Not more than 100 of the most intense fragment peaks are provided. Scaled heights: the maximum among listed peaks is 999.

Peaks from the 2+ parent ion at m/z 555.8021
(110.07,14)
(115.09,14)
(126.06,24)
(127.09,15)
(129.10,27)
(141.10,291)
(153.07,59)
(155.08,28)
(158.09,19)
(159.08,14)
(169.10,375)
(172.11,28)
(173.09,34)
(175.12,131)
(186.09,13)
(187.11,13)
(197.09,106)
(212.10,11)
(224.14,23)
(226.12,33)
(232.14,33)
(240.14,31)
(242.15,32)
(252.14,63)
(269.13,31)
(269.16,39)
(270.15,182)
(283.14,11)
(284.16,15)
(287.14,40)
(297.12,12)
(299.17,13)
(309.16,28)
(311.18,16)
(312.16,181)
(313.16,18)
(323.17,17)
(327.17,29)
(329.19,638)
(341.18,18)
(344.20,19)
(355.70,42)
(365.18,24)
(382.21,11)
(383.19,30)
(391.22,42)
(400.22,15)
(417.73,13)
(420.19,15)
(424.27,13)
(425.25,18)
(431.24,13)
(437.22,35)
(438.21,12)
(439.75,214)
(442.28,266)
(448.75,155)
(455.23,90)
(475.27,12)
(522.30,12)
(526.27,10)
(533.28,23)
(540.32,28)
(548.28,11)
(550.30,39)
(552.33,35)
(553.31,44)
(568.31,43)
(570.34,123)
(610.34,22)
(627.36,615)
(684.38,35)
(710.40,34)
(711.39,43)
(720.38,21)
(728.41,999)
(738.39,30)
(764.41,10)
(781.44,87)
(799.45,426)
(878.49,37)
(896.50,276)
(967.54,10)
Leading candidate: [+42.0106]-TAPATGQLPGR
Assignment confidence: 99%
PTMs: acetylation on the N-terminus
Formula: C47H79N15O16
Calculated mass: 1109.5829 Da
Mass error: +6.1 ppm
Bonds covered: 10 of 10
Source protein: Serine/threonine-protein kinase PAK 6 (PAK6, Q9NQU5)
Taxon: Homo sapiens
Precursor neutral mass: 1109.590 Da
Order not shown by the fragments: none
Identified fragments: 127.09: int PG-CO | 141.10: int AP-CO | 155.08: int PG | 158.09: y1-NH3 | 159.08: int TG | 169.10: int AP | 173.09: int AT | 175.12: y1 | 186.09: int GQ | 187.11: a2 | 197.09: b2-H2O | 232.14: y2 | 240.14: int APA | 242.15: int QL | 252.14: int PAT-H2O | 269.13: int TGQ-H2O | 270.15: int PAT | 284.16: a3 | 287.14: int TGQ | 299.17: int GQL | 311.18: y3-H2O | 327.17: int PATG | 329.19: y3 | 341.18: int APAT | 355.70: y7-H2O²⁺ | 365.18: b4-H2O | 383.19: b4 | 391.22: y8-H2O²⁺ | 400.22: int TGQL | 424.27: y4-H2O | 425.25: y4-NH3 | 439.75: y9-H2O²⁺ | 442.28: y4 | 448.75: y9²⁺ | 455.23: int PATGQ | 475.27: y10-H2O²⁺ | 553.31: y5-NH3 | 568.31: int PATGQL | 570.34: y5 | 610.34: y6-NH3 | 627.36: y6 | 710.40: y7-H2O | 711.39: y7-NH3 | 728.41: y7 | 781.44: y8-H2O | 799.45: y8 | 878.49: y9-H2O | 896.50: y9 | 967.54: y10

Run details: Organism(s): Homo sapiens. enzyme=trypsin. For these spectra the fragmentation method was HCD.